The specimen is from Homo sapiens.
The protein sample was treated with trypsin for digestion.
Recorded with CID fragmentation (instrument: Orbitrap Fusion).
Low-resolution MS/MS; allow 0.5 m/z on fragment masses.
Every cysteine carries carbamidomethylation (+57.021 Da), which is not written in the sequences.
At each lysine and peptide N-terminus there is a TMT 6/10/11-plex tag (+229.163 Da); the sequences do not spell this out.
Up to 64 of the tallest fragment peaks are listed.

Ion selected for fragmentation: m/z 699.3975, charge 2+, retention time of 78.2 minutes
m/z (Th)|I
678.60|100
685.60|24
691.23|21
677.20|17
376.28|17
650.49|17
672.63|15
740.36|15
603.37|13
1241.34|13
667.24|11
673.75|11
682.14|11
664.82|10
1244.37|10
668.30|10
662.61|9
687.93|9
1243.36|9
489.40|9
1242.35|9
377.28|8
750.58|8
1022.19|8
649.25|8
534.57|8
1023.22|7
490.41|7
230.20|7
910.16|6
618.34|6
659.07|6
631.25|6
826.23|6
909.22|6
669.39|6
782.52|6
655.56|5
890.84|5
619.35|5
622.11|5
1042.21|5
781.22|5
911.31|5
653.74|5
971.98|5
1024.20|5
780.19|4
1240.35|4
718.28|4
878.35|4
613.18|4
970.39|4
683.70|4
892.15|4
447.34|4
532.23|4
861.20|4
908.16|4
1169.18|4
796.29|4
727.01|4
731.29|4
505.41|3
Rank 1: FIQMGSEK
Confidence in the match: 0.90
Next best: none in contention
Modifications: only the fixed ones | Elemental formula: C57[13C]8H106N12[15N]2O17S | Monoisotopic mass: 1396.7790 Da | Precursor mass error: +1.0 ppm | Matched intensity: 11% | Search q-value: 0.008 | Species: Homo sapiens | Order taken from the database: F1-Q3, G5-S6
Assigned peaks:
y1 +K	376.28
y2 +E	505.41
y4 +GS	649.25
b3 +FIQ	618.34
y4-H2O	631.25
b4-H2O	731.29
parent-NH3 2+	691.23